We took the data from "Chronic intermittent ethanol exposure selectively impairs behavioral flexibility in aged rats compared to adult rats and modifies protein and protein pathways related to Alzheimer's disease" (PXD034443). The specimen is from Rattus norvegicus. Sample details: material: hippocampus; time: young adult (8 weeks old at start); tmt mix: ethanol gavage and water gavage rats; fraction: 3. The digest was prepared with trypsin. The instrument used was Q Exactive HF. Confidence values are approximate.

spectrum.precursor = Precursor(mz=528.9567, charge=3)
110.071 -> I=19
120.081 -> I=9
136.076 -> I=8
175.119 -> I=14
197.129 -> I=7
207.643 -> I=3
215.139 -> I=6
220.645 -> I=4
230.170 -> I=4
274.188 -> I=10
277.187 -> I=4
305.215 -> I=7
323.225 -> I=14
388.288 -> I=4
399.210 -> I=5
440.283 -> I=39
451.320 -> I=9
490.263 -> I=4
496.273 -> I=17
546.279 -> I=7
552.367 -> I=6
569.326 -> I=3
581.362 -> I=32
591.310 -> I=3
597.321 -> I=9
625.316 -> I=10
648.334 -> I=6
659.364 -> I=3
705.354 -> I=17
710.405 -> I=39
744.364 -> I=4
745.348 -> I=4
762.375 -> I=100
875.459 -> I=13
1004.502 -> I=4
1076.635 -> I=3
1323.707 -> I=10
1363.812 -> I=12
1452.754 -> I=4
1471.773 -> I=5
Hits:
1. (+304.21)-LYEIGGGTSEVR (prob. 0.99)
Molecular formula: C63[13C]7H114N16[15N]2O23 | Backbone bonds with an ion: 9 of 11 | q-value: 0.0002 | Species: Rattus norvegicus | Precursor neutral mass: 1583.848 Da | Residues whose order the peaks leave open: L1-Y2, S9-E10
Peak identities:
110.071 -> I=19 "?"
120.081 -> I=9 "?"
136.076 -> I=8 "imm. Y"
175.119 -> I=14 "y1"
197.129 -> I=7 "?"
207.643 -> I=3 "?"
215.139 -> I=6 "?"
220.645 -> I=4 "?"
230.170 -> I=4 "?"
274.188 -> I=10 "y2"
277.187 -> I=4 "?"
305.215 -> I=7 "intact tag"
323.225 -> I=14 "?"
388.288 -> I=4 "?"
399.210 -> I=5 "?"
440.283 -> I=39 "?"
451.320 -> I=9 "?"
490.263 -> I=4 "y4"
496.273 -> I=17 "?"
546.279 -> I=7 "?"
552.367 -> I=6 "?"
569.326 -> I=3 "?"
581.362 -> I=32 "b2"
591.310 -> I=3 "y5"
597.321 -> I=9 "?"
625.316 -> I=10 "?"
648.334 -> I=6 "y6"
659.364 -> I=3 "?"
705.354 -> I=17 "y7"
710.405 -> I=39 "b3"
744.364 -> I=4 "y8-H2O"
745.348 -> I=4 "y8-NH3"
762.375 -> I=100 "y8"
875.459 -> I=13 "y9"
1004.502 -> I=4 "y10"
1076.635 -> I=3 "?"
1323.707 -> I=10 "?"
1363.812 -> I=12 "?"
1452.754 -> I=4 "?"
1471.773 -> I=5 "?"
Looks chimeric with: (+304.21)-HK(+304.21)DSMDELFSHR (4+), giving y3 399.210, y4 546.279, y5 659.364, b4 1076.635